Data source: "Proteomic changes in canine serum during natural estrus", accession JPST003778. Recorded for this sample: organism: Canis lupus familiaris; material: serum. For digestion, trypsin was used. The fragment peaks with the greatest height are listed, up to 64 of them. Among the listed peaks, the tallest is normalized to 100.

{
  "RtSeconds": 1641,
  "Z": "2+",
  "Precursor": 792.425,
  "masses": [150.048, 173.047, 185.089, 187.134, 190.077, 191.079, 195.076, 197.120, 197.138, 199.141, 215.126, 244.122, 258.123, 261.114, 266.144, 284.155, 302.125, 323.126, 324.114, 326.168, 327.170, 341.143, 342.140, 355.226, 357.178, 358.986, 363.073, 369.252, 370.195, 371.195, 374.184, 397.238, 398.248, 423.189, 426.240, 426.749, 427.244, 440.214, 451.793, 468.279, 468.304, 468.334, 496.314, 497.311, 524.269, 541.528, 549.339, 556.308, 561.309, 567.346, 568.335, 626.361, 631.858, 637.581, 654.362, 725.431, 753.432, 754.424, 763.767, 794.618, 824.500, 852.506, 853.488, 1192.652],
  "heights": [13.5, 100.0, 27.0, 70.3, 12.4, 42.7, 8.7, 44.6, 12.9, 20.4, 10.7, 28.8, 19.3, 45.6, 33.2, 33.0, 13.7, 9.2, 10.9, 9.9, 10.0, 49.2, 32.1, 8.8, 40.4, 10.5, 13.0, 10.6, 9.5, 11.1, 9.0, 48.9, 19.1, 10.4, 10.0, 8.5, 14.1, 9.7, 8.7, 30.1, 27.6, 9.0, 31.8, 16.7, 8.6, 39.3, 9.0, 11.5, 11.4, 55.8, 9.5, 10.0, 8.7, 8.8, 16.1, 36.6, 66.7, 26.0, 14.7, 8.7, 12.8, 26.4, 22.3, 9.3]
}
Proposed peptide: VPSVLAWVQETIAGN (fairly confident, 90%)
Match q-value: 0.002
Observed mass: 1582.835 Da
Stretches of unproven order: V1-S3, V4-L5, Q9-I12, A13-N15
Ion assignments: y(3) 261.114 | b(3) 284.155 | y(4)-NH3 357.178 | PSVLA internal 468.279 | b(5) 496.314 | b(6)-H2O 549.339 | b(6) 567.346 | PSVLAW internal 654.362 | a(7) 725.431 | b(7) 753.432 | a(8) 824.500 | b(8) 852.506 | b(11)-H2O 1192.652